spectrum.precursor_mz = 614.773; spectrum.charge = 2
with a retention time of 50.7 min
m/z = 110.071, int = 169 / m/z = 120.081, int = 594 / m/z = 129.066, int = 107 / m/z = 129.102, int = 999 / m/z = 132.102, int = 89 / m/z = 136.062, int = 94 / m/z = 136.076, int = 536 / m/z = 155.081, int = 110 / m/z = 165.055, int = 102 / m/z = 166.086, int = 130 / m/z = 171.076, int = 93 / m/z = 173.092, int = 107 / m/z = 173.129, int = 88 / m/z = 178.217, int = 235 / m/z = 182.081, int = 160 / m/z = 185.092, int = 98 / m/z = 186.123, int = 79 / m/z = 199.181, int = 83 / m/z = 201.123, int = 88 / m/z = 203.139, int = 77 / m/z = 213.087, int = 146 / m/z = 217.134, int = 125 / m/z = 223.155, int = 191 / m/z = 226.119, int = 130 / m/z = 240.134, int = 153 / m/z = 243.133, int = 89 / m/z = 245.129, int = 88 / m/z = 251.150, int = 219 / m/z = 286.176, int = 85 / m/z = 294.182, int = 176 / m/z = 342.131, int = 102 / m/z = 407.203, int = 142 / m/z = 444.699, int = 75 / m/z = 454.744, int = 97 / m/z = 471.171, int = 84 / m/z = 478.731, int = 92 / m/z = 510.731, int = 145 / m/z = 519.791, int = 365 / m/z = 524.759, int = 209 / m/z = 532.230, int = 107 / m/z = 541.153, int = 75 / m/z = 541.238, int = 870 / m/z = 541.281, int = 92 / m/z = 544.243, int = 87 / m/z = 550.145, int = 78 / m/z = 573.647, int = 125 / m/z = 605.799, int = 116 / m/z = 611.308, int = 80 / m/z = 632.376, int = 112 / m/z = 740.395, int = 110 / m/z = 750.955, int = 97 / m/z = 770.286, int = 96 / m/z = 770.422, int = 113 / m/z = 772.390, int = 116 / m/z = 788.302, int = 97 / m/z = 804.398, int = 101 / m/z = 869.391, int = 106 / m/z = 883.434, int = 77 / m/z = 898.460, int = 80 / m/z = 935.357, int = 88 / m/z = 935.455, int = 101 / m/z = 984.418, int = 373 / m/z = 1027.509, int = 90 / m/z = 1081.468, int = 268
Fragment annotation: 120.081 [F immonium]; 166.086 [y1]; 217.134 [a2]; 245.129 [b2]; 294.182 [y2]; 342.131 [int PDE]; 471.171 [int PDEE]; 532.230 [b9^2+]; 541.238 [y9^2+]; 611.308 [y5]; 788.302 [b7-18]; 869.391 [y7]; 935.357 [b8]; 984.418 [y8]; 1081.468 [y9]
Possible peptides:
#1 FPDEETSEKF, probability 99%
Formula: C55H77N11O21; Monoisotopic mass: 1227.5295 Da; Share of listed intensity explained: 32%; Backbone bonds with an ion: 6 of 9; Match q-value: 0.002; Source protein: Baculoviral IAP repeat-containing protein 1 (NAIP, Q13075); Location: 1218-1227; Protein's organism: Homo sapiens; Neutral mass: 1227.531 Da

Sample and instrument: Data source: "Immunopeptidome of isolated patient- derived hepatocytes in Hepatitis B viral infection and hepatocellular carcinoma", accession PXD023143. The sample material stems from Homo sapiens. Experimental condition: extract: HLA-I bound peptides (immunoprecipitation). Prep note: protease digestion skipped. Instrument: Orbitrap Fusion Lumos, HCD.